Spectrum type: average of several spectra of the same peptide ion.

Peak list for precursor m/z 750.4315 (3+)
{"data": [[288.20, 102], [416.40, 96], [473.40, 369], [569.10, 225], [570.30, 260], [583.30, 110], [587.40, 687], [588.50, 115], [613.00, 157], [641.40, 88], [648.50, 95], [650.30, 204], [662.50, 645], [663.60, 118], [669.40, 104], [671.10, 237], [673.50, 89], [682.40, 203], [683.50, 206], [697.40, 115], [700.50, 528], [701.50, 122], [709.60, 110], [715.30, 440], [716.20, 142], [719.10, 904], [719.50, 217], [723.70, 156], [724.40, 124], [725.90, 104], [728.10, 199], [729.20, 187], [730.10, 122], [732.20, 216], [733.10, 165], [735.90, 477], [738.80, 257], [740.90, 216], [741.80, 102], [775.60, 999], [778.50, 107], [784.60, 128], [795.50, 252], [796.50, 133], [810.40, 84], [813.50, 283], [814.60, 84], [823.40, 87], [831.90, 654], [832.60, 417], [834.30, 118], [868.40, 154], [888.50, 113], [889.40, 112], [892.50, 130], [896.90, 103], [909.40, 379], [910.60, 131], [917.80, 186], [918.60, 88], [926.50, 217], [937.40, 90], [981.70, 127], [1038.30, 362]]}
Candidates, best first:
- VIQNQVLNPM[Oxidation]AVLILNGQLR, secure, 99%
Calculated monoisotopic mass: 2248.2726 Da
Organism: Schizosaccharomyces pombe
Assignments:
288.20 → y2
416.40 → y3
473.40 → y4
570.30 → y5-17
583.30 → b5
587.40 → y5
588.50 → y5 M+1
613.00 → b11^2
662.50 → b12^2
671.10 → y12^2
682.40 → b6
700.50 → y6
701.50 → y6 M+1
719.10 → b13^2
728.10 → y13^2
775.60 → b14^2
778.50 → b7-17
784.60 → y14^2
795.50 → b7
796.50 → b7 M+1
813.50 → y7
814.60 → y7 M+1
831.90 → b15^2
834.30 → y15^2
892.50 → b8-17
909.40 → b8
910.60 → b8 M+1
917.80 → b17^2
926.50 → y8
981.70 → b18^2
1038.30 → b19^2

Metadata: Taxonomy: Schizosaccharomyces pombe. MS2 fragmentation method: CID. Fragment tolerance: 0.5 m/z.